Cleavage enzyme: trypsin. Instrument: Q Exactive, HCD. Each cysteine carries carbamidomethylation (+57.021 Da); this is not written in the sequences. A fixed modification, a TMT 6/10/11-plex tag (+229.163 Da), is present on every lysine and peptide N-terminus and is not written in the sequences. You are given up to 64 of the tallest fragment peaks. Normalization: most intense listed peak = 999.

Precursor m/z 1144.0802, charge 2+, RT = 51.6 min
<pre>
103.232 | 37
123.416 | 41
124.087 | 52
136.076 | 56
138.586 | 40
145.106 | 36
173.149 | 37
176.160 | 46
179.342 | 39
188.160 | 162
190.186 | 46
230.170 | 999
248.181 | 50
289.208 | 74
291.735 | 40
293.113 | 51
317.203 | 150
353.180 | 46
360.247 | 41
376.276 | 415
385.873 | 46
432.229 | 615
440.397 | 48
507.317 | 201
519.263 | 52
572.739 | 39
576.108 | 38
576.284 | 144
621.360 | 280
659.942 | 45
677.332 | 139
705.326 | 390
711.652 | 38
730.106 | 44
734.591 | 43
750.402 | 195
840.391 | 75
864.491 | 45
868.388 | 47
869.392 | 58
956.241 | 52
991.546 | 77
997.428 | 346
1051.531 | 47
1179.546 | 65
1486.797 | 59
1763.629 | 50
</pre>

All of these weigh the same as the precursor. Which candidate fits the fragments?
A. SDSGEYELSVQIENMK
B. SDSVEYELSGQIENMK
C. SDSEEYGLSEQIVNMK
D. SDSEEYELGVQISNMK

Option A. Match counts for b and y ions: 12 for A, 8 for B, 7 for C and 6 for D.

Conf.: 99%
Interpreted peaks:
y1 +K: 376.276
y2 +M: 507.317
y3 +N: 621.360
y4 +E: 750.402
y6 +QI: 991.546
b1 +S: 317.203
b2 +D: 432.229
b3 +S: 519.263
b4 +G: 576.284
b5 +E: 705.326
b6 +Y: 868.388
b7 +E: 997.428
b9-H2O: 1179.546
a1: 289.208
a5: 677.332
a6: 840.391
internal-EY: 293.113
immonium Y: 136.076
cleaved tag: 230.170